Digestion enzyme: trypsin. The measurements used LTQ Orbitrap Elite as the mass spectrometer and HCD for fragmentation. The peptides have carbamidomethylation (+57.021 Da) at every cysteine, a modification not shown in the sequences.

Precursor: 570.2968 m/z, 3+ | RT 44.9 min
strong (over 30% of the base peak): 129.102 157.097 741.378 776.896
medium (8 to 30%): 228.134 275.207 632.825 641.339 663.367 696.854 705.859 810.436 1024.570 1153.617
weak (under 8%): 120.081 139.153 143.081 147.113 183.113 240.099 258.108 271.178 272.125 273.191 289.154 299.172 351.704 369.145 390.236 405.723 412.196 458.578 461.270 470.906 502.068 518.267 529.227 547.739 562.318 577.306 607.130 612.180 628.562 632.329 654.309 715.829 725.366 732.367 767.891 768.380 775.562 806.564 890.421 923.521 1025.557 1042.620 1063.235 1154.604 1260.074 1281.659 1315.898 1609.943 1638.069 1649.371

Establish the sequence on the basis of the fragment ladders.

The precursor's neutral mass is 1707.869 Da, given m/z 570.2968 and charge 3+.

y ions read from the C-terminal end; the starting point is water plus a proton (19.018):
y1 147.113: +128.095 = K
y2 275.207: +128.094 = K
y3 390.236: +115.029 = D
y4 461.270: +71.034 = A
y5 562.318: +101.048 = T
y6 663.367: +101.049 = T
y7 810.436: +147.069 = F
y8 923.521: +113.085 = L/I
y9 1024.570: +101.049 = T
y10 1153.617: +129.047 = E
y11 1281.659: +128.042 = Q
Subtract the last y ion from the whole peptide (MH+): 427.22 = residues not identified by this step

Series: b; read from: N-terminus; start: a proton (1.007):
b ion 157.097: +156.090 = tentatively R, or G + V, order unknown
b ion 228.134: +71.037 = A
b ion 299.172: +71.038 = A

Across the two ladders, b 299.172 to the complement of y 1281.659: 129.05 = E

What the steps support is [156.090]AAEQETLFTTADKK; they leave the rest open. L = Leu or Ile.

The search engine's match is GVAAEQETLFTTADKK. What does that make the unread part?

156.090: GV, 156.090 by calculation
Its calculated mass is 1707.868 Da, and the precursor gives 1707.869.

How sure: 0.99
Matched peaks: 776.90 [y14++] | 129.10 [a2+] | 741.38 [y13++] | 157.10 [b2+] | 705.86 [y12++] | 810.44 [y7+] | 228.13 [b3+] | 696.85 [y12-H2O++] | 663.37 [y6+] | 641.34 [y11++] | 632.83 [y11-NH3++] | 1024.57 [y9+] | 1153.62 [y10+] | 275.21 [y2+] | 923.52 [y8+] | 767.89 [y14-H2O++] | 562.32 [y5+] | 143.08 [internal AA] | 632.33 [y11-H2O++] | 518.27 [y14+++] | 120.08 [imm. F] | 258.11 [internal EQ] | 768.38 [y14-NH3++] | 390.24 [y3+] | 272.13 [internal AAE] | 405.72 [y7++] | 240.10 [internal EQ-H2O] | 271.18 [a4+] | 1281.66 [y11+] | 299.17 [b4+] | 461.27 [y4+] | 732.37 [y13-H2O++] | 577.31 [y10++] | 147.11 [y1+]